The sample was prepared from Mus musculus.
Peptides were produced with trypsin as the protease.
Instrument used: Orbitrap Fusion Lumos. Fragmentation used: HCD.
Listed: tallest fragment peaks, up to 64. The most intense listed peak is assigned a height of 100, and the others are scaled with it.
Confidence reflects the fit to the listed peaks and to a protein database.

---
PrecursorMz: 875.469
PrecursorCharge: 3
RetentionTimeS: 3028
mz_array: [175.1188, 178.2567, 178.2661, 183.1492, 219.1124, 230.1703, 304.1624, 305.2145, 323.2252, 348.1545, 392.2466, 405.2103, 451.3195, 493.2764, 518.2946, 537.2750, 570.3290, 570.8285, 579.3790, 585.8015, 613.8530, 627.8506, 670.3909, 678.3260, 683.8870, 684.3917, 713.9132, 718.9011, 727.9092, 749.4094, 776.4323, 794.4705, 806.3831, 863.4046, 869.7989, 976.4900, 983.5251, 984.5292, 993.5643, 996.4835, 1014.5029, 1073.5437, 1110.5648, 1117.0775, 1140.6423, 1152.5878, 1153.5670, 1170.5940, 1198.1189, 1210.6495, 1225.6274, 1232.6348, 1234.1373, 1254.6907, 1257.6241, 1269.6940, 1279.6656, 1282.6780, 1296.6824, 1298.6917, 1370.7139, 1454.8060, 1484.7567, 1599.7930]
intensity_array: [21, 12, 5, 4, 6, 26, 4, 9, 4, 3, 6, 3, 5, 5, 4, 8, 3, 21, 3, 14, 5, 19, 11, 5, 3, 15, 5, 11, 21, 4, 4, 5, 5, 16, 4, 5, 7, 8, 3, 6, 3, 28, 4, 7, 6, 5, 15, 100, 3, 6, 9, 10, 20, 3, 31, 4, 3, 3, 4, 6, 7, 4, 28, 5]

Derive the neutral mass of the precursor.
First m/z − 1.00728, then × 3: 2623.385 Da.

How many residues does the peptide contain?
Length: 19 residues.

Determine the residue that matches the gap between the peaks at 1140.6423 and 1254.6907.
Taking the difference yields 114.0484, in agreement with asparagine (N), residue mass 114.0429.

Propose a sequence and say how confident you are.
{"(tmtpro)-SGGSK(tmtpro)DNLSPPLGQC(cam)LTER": "secure"}

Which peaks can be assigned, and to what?
mz,ion
1170.59,y10
1257.62,y11
1073.54,y9
1484.76,y13
175.12,y1
570.83,b6²⁺
727.91,b9²⁺
627.85,b7²⁺
863.40,y7
1153.57,y10-NH3
684.39,b8²⁺
585.80,y10²⁺
718.90,b9-H2O²⁺
305.21,cleaved tag
537.28,y9²⁺
1117.08,y18²⁺
1370.71,y12
392.25,b1
1140.64,b6
1599.79,y14
1152.59,y10-H2O
493.28,internal PPLGQ
976.49,y8
806.38,y6
678.33,y5
518.29,y4
869.80,parent-NH3³⁺
304.16,y2
749.41,internal SK(tmtpro)DN
776.43,b10²⁺
1454.81,b9
1254.69,b7
405.21,y3

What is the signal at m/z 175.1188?
The ion at m/z 175.1188 is y1, corresponding to the last residue (R), charge 1+.

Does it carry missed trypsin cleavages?
Yes, 1: after K5.